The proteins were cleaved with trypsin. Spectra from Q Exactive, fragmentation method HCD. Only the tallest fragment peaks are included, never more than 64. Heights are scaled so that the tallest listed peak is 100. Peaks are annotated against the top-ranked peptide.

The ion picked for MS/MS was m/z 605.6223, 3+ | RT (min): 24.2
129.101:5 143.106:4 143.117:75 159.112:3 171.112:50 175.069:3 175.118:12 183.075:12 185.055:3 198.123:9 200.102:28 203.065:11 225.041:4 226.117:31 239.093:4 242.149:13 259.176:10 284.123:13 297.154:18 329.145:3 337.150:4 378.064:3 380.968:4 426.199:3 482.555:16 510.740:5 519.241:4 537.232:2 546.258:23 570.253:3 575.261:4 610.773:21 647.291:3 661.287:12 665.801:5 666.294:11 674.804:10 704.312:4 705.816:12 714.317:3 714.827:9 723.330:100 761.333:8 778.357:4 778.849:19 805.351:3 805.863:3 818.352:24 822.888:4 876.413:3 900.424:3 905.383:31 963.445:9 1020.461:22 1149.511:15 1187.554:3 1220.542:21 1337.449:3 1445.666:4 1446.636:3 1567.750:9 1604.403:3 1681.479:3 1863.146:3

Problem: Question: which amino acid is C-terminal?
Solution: Arginine, symbol R.

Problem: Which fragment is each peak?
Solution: {"175.12": "y1 +R", "546.26": "y5", "661.29": "y6 +D", "876.41": "y8 +SK", "963.45": "y9 +S", "1020.46": "y10 +G", "510.74": "y10^2+", "1149.51": "y11 +E", "575.26": "y11^2+", "1220.54": "y12 +A", "610.77": "y12^2+", "674.80": "y13^2+ +Q", "1445.67": "y14 +P", "723.33": "y14^2+", "822.89": "y16^2+ +AQ", "171.11": "b2 +AV", "242.15": "b3 +A", "665.80": "y13-H2O^2+", "666.29": "y13-NH3^2+", "714.32": "y14-H2O^2+", "778.36": "y15-H2O^2+", "778.85": "y15-NH3^2+", "143.12": "a2", "175.07": "internal-SS", "198.12": "internal-QP-CO", "200.10": "internal-AQ", "226.12": "internal-QP", "297.15": "internal-AQP", "329.15": "internal-QAE", "426.20": "internal-PQAE", "570.25": "internal-PQAEGS"}

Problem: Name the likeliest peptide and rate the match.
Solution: AVAQPQAEGSSKDGQGER, 99%

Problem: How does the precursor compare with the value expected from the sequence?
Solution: The computed m/z is 605.6258; the error is therefore -5.7 ppm.

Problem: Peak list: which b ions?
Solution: b2 and b3.

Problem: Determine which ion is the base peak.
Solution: The peak at m/z 723.330 belongs to y14^2+, i.e. the last 14 residues (PQAEGSSKDGQGER), charge 2+.